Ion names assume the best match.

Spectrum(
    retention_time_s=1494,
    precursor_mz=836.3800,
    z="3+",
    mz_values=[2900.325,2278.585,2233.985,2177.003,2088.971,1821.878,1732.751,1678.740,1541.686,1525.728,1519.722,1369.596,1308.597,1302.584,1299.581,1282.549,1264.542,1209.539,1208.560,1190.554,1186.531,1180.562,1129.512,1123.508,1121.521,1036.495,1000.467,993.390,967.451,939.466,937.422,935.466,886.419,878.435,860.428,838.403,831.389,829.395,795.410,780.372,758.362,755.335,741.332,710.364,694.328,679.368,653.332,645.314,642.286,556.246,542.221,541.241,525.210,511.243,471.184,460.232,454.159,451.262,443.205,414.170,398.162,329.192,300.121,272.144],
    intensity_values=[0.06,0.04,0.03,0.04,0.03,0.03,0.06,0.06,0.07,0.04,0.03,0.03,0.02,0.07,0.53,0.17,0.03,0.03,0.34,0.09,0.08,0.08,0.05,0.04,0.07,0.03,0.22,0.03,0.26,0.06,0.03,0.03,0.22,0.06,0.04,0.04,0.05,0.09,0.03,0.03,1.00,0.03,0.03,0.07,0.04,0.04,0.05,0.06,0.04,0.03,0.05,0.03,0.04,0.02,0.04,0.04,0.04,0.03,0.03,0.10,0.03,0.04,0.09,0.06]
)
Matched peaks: 329.192 = y3 +GPR | 460.232 = y4 +M | 645.314 = y6 +GQ | 758.362 = y7 +P(ox) | 829.395 = y8 +A | 886.419 = y9 +G | 1000.467 = y10 +N | 1129.512 = y11 +E | 1186.531 = y12 +G | 1299.581 = y13 +P(ox) | 2177.003 = y23 | 2233.985 = y24 +G | 556.246 = b7 | 838.403 = b10 +PKG | 967.451 = b11 +E | 1121.521 = b13 +PG | 1208.560 = b14 +S | 1678.740 = b19 | 443.205 = y4-NH3 | 741.332 = y7-NH3 | 1282.549 = y13-NH3 | 1369.596 = y14-NH3 | 1190.554 = b14-H2O | 1732.751 = b20-NH3 | 1180.562 = a14 | 300.121 = int P(ox)GE | 471.184 = int P(ox)GENG | 542.221 = int P(ox)GENGA
Likeliest peptide: GDTGPAGPKGEPGSP(ox)GENGAP(ox)GQMGPR (confidence 0.90)
Modified residues: oxidation on P15 and oxidation on P21
Monoisotopic mass: 2506.1143 Da
Protein match: Collagen alpha-1(I) chain (Col1a1, P02454)
Protein's organism: Rattus norvegicus
Neutral mass: 2506.118 Da
Residues whose order the peaks leave open: G1-T3, P5-G7, P8-G10, P12-G13, G22-Q23, G25-R27

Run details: Source organism: Rattus norvegicus. Digested with trypsin. Mass spectrometer: impact II.